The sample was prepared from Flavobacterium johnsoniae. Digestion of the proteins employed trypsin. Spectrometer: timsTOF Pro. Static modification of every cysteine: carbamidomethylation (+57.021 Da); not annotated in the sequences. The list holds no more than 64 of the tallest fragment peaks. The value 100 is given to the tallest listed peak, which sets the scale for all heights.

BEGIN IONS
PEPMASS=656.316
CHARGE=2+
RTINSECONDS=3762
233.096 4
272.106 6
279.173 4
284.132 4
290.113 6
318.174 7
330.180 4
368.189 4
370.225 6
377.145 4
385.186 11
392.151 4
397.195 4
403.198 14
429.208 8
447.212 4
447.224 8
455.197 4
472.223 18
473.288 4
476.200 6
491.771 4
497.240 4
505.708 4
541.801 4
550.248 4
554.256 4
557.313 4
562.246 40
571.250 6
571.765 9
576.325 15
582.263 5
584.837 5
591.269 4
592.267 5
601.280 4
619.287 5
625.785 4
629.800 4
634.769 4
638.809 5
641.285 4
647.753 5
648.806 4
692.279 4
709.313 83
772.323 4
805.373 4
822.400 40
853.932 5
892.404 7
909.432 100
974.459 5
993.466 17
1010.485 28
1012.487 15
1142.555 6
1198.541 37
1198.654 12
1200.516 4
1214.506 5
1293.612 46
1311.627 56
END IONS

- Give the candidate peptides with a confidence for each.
  IGMTSIFDENGK 99%

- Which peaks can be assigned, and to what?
  y8 at 909.432, y6 at 709.313, parent at 1311.627, y7 at 822.400, y5 at 562.246, y11 at 1198.541, y9 at 1010.485, b5-H2O at 472.223, y9-NH3 at 993.466, b4 at 403.198, b4-H2O at 385.186, y4 at 447.224, y4-H2O at 429.208, y3 at 318.174, y8-NH3 at 892.404, int MT at 233.096, y7-NH3 at 805.373, y6-NH3 at 692.279, y11-NH3²⁺ at 591.269

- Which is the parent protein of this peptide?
  Large ribosomal subunit protein uL3 (rplC, A5FMY1), residues 9 to 20.

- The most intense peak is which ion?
  The ion observed at m/z 909.432 is y8. It represents the last 8 residues (SIFDENGK), charge 1+.

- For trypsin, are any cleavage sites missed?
  None present.

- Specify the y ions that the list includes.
  y3, y4, y5, y6, y7, y8, y9 and y11.